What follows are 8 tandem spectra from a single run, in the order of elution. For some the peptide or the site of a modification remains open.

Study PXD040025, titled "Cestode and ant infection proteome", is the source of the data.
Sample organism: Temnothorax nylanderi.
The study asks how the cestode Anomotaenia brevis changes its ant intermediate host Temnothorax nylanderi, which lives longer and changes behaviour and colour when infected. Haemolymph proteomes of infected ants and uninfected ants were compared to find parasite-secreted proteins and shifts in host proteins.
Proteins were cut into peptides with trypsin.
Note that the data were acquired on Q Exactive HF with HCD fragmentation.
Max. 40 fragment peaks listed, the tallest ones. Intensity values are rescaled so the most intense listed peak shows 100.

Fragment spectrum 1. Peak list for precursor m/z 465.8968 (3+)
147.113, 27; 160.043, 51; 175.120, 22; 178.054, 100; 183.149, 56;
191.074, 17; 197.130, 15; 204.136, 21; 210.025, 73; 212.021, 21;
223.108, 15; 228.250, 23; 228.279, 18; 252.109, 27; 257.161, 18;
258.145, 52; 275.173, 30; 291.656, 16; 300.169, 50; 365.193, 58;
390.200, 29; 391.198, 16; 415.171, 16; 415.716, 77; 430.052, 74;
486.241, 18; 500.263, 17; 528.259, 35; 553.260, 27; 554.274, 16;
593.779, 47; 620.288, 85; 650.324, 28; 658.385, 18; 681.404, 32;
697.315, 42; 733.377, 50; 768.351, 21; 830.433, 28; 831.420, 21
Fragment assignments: 147.113 y1, 275.173 y2, 390.200 y3, 553.260 y4, 697.315 y6, 768.351 y7, 365.193 b3, 528.259 b4, 257.161 y2-H2O, 258.145 y2-NH3, 500.263 a4, 391.198 internal YVAG, 415.171 internal NHY
Assignment: LNHYVAGSYDQK as its M+1 isotope (high)
Modified residues: none | Bond coverage: 8 of 11

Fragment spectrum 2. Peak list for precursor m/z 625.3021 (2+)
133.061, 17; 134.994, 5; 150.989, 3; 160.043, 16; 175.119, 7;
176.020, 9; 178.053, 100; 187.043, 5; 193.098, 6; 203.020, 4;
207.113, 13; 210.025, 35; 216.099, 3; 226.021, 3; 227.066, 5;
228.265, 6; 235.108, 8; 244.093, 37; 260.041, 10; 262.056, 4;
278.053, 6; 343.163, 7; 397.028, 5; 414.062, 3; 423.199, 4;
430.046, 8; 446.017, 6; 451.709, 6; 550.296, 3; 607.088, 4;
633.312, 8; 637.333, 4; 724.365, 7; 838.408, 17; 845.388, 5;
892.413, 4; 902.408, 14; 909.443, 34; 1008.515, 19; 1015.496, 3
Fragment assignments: 175.119 y1, 633.312 y5, 845.388 y7, 423.199 y7++, 902.408 y8, 451.709 y8++, 1015.496 y9, 235.108 b2, 207.113 a2
Assignment: SFIGPDGHTYR (fairly high)
Modified residues: none | Bond coverage: 5 of 10 | Termini: one end was not made by the enzyme

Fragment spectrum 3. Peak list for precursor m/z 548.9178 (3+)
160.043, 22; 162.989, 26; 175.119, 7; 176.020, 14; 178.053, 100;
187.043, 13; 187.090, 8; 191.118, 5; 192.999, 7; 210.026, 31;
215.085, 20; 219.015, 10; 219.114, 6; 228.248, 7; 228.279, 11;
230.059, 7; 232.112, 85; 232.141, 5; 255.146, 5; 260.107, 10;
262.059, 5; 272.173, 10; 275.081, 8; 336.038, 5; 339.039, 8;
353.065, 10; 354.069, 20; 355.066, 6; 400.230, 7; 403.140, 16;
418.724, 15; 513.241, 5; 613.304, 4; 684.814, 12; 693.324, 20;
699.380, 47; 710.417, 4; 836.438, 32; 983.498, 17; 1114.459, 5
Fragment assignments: 175.119 y1, 272.173 y2, 400.230 y3, 699.380 y6, 836.438 y7, 418.724 y7++, 983.498 y8, 613.304 y10++, 693.324 y11++, 260.107 b2, 255.146 y2-NH3, 684.814 y11-NH3++, 232.112 a2, 275.081 internal C[Carbamidomethyl]N, 403.140 internal C[Carbamidomethyl]NQ
Assignment: C[Carbamidomethyl]VC[Carbamidomethyl]NQFHGIEQPR (high)
Modified residues: carbamidomethylation on C1 and carbamidomethylation on C3 | Bond coverage: 8 of 12 | Termini: one end was not made by the enzyme

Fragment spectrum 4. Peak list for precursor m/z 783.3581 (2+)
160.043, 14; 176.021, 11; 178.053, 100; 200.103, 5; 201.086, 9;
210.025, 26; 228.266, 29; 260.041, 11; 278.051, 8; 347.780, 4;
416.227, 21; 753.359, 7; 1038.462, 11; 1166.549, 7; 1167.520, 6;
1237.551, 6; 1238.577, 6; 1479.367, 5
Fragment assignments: 416.227 y4, 1038.462 y8, 1166.549 y9, 1237.551 y10, 201.086 b2
Assignment: AEQAQC[Carbamidomethyl]YE[Carbamidomethyl]LPSGR (low)

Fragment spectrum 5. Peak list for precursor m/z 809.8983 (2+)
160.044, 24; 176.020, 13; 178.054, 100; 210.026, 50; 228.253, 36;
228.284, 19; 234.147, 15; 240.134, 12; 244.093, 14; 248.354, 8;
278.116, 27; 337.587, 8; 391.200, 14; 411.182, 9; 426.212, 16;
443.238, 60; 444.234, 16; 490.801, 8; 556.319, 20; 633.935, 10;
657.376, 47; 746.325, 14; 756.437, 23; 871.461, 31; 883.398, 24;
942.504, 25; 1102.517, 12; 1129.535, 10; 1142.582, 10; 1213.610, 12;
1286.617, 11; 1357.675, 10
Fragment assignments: 234.147 y2, 883.398 y8, 1129.535 y10, 278.116 b2, 391.200 b3, 1142.582 b10
Assignment: YNLVFVHGPDQN[Deamidated]SK (medium); YNLVFVHGPDQ[Deamidated]NSK (very low)
Positional isomers that this scan does not fully resolve.

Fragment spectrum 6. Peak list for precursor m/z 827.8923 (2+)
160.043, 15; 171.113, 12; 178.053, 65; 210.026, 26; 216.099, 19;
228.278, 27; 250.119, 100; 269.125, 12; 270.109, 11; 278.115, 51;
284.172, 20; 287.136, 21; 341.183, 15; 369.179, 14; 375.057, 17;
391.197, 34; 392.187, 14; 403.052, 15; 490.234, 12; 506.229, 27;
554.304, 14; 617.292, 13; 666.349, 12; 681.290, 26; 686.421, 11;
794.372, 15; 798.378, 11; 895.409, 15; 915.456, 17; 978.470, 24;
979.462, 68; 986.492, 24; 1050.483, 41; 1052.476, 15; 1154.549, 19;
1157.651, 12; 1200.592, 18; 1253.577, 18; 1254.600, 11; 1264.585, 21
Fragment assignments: 681.290 y6, 794.372 y7, 979.462 y9, 490.234 y9++, 1050.483 y10, 1264.585 y12, 278.115 b2, 391.197 b3, 506.229 b4, 617.292 y6-CH4SO, 915.456 y9-CH4SO, 986.492 y10-CH4SO, 1200.592 y12-CH4SO, 250.119 a2, 171.113 internal VA
Assignment: NYLDVAGQLSM[Oxidation]QN[Deamidated]GK (medium); NYLDVAGQLSM[Oxidation]Q[Deamidated]NGK (very low)
Positional isomers that this scan does not fully resolve.

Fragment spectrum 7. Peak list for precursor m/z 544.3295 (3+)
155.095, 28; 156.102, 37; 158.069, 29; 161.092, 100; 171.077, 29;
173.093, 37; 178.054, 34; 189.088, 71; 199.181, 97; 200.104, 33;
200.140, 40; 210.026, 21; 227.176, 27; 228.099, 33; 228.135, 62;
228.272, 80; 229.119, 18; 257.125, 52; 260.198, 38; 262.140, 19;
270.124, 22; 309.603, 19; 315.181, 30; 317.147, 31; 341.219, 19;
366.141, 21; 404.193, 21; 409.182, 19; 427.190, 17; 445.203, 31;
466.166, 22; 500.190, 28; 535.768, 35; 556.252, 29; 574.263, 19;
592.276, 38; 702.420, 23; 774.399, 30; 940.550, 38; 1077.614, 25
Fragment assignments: 260.198 y2, 940.550 y8, 1077.614 y9, 227.176 b2, 341.219 b3, 199.181 a2
Assignment: LLNIVHTLTEHVIK as its M+1 isotope (medium)

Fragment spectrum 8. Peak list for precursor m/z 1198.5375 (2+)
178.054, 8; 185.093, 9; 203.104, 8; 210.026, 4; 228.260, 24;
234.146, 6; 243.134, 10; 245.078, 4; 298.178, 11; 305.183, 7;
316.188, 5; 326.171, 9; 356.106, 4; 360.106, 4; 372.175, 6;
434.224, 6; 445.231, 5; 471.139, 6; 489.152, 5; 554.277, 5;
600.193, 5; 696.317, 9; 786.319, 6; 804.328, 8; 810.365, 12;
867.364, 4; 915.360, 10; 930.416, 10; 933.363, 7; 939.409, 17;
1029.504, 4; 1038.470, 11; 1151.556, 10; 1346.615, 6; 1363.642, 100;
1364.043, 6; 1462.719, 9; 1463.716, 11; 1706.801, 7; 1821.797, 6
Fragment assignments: 234.146 y2, 305.183 y3, 434.224 y4, 696.317 y6, 810.365 y7, 939.409 y8, 1038.470 y9, 1151.556 y10, 1363.642 y12, 1462.719 y13, 1706.801 y15, 1821.797 y16, 203.104 b2, 316.188 b3, 445.231 b4, 804.328 b7, 933.363 b8, 1346.615 y12-NH3, 185.093 b2-H2O, 298.178 b3-H2O, 786.319 b7-H2O, 915.360 b8-H2O, 243.134 internal LE, 245.078 internal ED, 326.171 internal EVP, 360.106 internal EDD, 372.175 internal LEE, 1463.716 y13 M+1
Assignment: TTLEEDDEVPDLVENFDEASK as its M+1 isotope (high)
Modified residues: none | Bond coverage: 16 of 20